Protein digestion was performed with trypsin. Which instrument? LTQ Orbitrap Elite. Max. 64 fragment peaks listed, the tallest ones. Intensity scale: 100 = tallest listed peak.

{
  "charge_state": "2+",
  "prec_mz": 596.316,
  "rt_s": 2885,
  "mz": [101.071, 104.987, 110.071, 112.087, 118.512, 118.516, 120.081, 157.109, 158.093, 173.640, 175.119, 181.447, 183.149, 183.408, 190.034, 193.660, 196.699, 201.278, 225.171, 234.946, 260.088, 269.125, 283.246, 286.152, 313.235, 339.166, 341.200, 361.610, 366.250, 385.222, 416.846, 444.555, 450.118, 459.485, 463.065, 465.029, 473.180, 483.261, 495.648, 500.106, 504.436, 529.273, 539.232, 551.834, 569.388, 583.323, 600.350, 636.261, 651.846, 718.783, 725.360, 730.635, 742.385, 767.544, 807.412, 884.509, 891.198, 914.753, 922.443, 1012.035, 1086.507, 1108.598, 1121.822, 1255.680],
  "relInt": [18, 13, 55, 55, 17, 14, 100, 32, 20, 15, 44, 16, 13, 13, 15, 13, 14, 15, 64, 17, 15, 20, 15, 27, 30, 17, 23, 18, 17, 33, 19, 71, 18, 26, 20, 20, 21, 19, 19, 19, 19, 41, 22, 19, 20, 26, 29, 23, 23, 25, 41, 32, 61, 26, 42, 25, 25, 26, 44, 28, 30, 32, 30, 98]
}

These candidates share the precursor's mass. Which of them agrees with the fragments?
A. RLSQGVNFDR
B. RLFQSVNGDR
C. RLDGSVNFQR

C. The matched b and y ions number 2 for A, 2 for B and 6 for C.

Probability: 85%
Close rivals: RIDGSVNFQR, probability 15%
Fragment assignments for the first candidate:
120.08,imm F
742.39,b7
112.09,imm R-NH3
175.12,y1
922.44,y8
807.41,y7
529.27,b5
725.36,b7-NH3
385.22,b3
157.11,y1-H2O
286.15,y2-NH3
158.09,y1-NH3
101.07,imm Q
260.09,int DGS